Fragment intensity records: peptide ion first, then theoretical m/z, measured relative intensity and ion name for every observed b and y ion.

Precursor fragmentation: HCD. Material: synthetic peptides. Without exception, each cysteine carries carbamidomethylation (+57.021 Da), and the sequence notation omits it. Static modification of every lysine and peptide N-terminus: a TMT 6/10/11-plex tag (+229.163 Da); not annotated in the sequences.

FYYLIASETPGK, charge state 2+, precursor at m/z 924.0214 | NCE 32
• 376.276/15 y1
• 377.239/37 b1
• 433.297/3 y2
• 530.350/100 y3
• 540.302/39 b2
• 631.398/37 y4
• 703.365/52 b3
• 760.440/14 y5
• 816.449/68 b4
• 847.472/40 y6
• 918.509/63 y7
• 929.533/51 b5
• 1000.570/31 b6
• 1031.593/34 y8
• 1087.603/9 b7
• 1144.677/18 y9
• 1216.645/12 b8
• 1307.741/13 y10
• 1317.693/19 b9
• 1470.804/10 y11

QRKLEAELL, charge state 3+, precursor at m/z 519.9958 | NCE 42
• 132.102/44 y1
• 245.186/19 y2
• 257.669/5 b2²⁺
• 358.229/9 b1
• 436.298/4 b3²⁺
• 492.840/5 b4²⁺
• 557.361/58 b5²⁺
• 592.879/36 b6²⁺
• 600.879/1 y8²⁺
• 657.401/100 b7²⁺
• 713.943/5 b8²⁺

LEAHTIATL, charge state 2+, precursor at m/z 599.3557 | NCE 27
• 233.150/7 y2
• 304.187/3 y3
• 340.700/7 b4²⁺
• 391.224/56 b5²⁺
• 417.271/2 y4
• 447.766/41 b6²⁺
• 472.297/3 b2
• 483.285/100 b7²⁺
• 518.318/1 y5
• 533.808/38 b8²⁺
• 543.334/4 b3
• 680.393/6 b4
• 781.441/6 b5
• 894.525/3 b6
• 965.562/2 b7

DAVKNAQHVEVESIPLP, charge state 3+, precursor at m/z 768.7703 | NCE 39
• 116.071/28 y1
• 229.155/5 y2
• 326.207/6 y3
• 345.197/11 b1
• 416.234/4 b2
• 436.784/4 b4²⁺
• 493.805/7 b5²⁺
• 529.324/16 b6²⁺
• 593.353/100 b7²⁺
• 661.883/77 b8²⁺
• 711.417/33 b9²⁺
• 775.938/51 b10²⁺
• 825.472/14 b11²⁺
• 872.561/2 b4
• 889.994/12 b12²⁺
• 933.510/4 b13²⁺
• 986.604/3 b5
• 1057.641/3 b6
• 1185.699/7 b7

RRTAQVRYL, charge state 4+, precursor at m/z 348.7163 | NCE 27
• 132.102/38 y1
• 181.462/25 b2³⁺
• 215.145/38 b3³⁺
• 275.671/12 y4²⁺
• 281.510/38 b5³⁺
• 295.165/38 y2
• 314.533/25 b6³⁺
• 357.732/100 b4²⁺
• 366.567/88 b7³⁺
• 420.921/12 b8³⁺
• 421.762/25 b5²⁺
• 451.266/100 y3
• 471.296/25 b6²⁺
• 550.335/62 y4
• 678.393/12 y5
• 749.430/25 y6

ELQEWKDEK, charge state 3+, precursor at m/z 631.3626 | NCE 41
• 359.213/100 b1
• 376.276/42 y1
• 472.297/50 b2
• 489.305/12 y4²⁺
• 505.318/83 y2
• 582.345/25 y5²⁺
• 600.355/47 b3
• 620.345/42 y3
• 636.871/6 b6²⁺
• 646.866/12 y6²⁺
• 694.385/23 b7²⁺
• 710.895/7 y7²⁺
• 729.398/61 b4
• 758.906/7 b8²⁺
• 767.438/15 y8²⁺
• 915.477/15 b5
• 977.603/5 y4
• 1163.682/6 y5
• 1292.725/5 y6

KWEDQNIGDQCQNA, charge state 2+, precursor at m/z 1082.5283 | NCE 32
• 204.098/2 y2
• 332.156/5 y3
• 492.187/10 y4
• 587.428/27 b1
• 620.246/3 y5
• 686.885/27 b7²⁺
• 715.396/13 b8²⁺
• 772.909/100 b9²⁺
• 792.294/2 y7
• 836.938/27 b10²⁺
• 902.550/11 b3
• 916.954/18 b11²⁺
• 980.983/16 b12²⁺
• 1017.577/46 b4
• 1038.005/17 b13²⁺
• 1145.635/12 b5
• 1259.678/32 b6
• 1372.763/14 b7
• 1429.784/5 b8
• 1544.811/10 b9
• 1672.870/3 b10

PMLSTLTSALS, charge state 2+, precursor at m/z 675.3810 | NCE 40
• 219.134/14 y2
• 458.263/31 b2
• 571.348/39 b3
• 658.380/39 b4
• 759.427/100 b5
• 872.511/26 b6
• 973.559/12 b7
• 1060.591/8 b8

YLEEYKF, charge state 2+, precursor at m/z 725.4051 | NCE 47
• 393.234/100 b1
• 506.318/35 b2
• 523.344/20 y2
• 635.360/45 b3
• 686.407/10 y3
• 764.403/31 b4
• 815.450/5 y4
• 927.466/5 b5
• 944.493/6 y5

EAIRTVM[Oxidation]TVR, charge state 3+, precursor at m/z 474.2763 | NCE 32
• 175.119/100 y1
• 274.187/29 y2
• 350.221/45 b4²⁺
• 359.213/52 b1
• 375.235/18 y3
• 400.745/5 b5²⁺
• 430.250/73 b2
• 450.279/26 b6²⁺
• 522.270/28 y4
• 523.797/23 b7²⁺
• 531.808/13 y9²⁺
• 543.334/55 b3
• 574.321/45 b8²⁺
• 621.339/15 y5
• 623.855/27 b9²⁺
• 722.387/20 y6

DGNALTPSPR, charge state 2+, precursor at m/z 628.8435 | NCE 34
• 345.197/67 b1
• 456.257/33 y4
• 587.299/33 b4
• 700.383/67 b5
• 801.430/100 b6
• 912.490/67 y9

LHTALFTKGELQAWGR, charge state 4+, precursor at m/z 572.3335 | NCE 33
• 175.119/8 y1
• 232.140/7 y2
• 240.660/27 b2²⁺
• 291.184/71 b3²⁺
• 309.161/1 y5²⁺
• 326.703/83 b4²⁺
• 343.254/17 b1
• 365.703/1 y6²⁺
• 383.245/46 b5²⁺
• 418.220/14 y3
• 425.245/3 y9³⁺
• 456.779/5 b6²⁺
• 457.624/4 b8³⁺
• 476.631/4 b9³⁺
• 480.313/39 b2
• 489.257/27 y4
• 507.303/3 b7²⁺
• 507.951/4 y11³⁺
• 519.645/9 b10³⁺
• 545.645/2 y12³⁺
• 557.340/8 b11³⁺
• 581.361/8 b3
• 600.026/2 b12³⁺
• 617.315/24 y5
• 637.364/31 y9²⁺
• 652.398/24 b4
• 685.932/2 b8²⁺
• 687.888/79 y10²⁺
• 704.738/2 b15³⁺
• 714.442/4 b9²⁺
• 730.399/18 y6
• 761.422/100 y11²⁺
• 765.482/14 b5
• 778.964/10 b10²⁺
• 817.964/56 y12²⁺
• 835.506/2 b11²⁺
• 853.483/20 y13²⁺
• 859.442/3 y7
• 904.007/4 y14²⁺
• 916.464/15 y8